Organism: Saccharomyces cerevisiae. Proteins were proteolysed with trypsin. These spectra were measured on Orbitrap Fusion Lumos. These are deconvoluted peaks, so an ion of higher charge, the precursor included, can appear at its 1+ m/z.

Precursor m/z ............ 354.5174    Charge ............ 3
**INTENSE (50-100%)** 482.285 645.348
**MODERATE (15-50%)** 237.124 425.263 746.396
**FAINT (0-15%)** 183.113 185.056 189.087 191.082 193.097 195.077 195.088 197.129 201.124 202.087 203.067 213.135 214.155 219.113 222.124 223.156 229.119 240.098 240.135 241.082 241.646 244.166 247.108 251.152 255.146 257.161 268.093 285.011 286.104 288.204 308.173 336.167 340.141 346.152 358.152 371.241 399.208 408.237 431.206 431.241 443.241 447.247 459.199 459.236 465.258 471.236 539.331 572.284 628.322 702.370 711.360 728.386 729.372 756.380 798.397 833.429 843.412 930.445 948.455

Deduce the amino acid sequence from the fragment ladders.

Since the precursor at m/z 354.5174 has charge 3+, its neutral mass is 1060.530 Da.

Start at 19.018 (water plus a proton) and follow the y series from the C-terminus:
y2 288.204: +269.186 = a gap (could be L/I + R, in either order)
y3 425.263: +137.059 = H
y4 482.285: +57.022 = G
y5 645.348: +163.063 = Y
y6 746.396: +101.048 = T
y7 833.429: +87.033 = S
y8 948.455: +115.026 = D
Beyond the last y ion, up to the whole peptide (MH+): 113.08 = L/I

Putting the steps together: LDSTYGH<gap 269.186>. This is not a full sequence. Any L could be I.

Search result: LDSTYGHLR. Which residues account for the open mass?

- LR: calculated 269.185, observed 269.186
The whole peptide comes to 1060.530 Da, against 1060.530 measured.

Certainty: very high, 99%
Ions assigned: 185.056 -> internal-DS-H2O, 189.087 -> internal-ST, 195.088 -> internal-GH, 201.124 -> a2+, 203.067 -> internal-DS, 213.135 -> y3++, 223.156 -> internal-HL-CO, 229.119 -> b2+, 241.646 -> y4++, 251.152 -> internal-HL, 288.204 -> y2+, 308.173 -> internal-GHL, 358.152 -> internal-YGH, 408.237 -> y3-NH3+, 425.263 -> y3+, 459.199 -> internal-TYGH, 465.258 -> y4-NH3+, 471.236 -> internal-YGHL, 482.285 -> y4+, 628.322 -> y5-NH3+, 645.348 -> y5+, 728.386 -> y6-H2O+, 729.372 -> y6-NH3+, 746.396 -> y6+, 833.429 -> y7+, 930.445 -> y8-H2O+, 948.455 -> y8+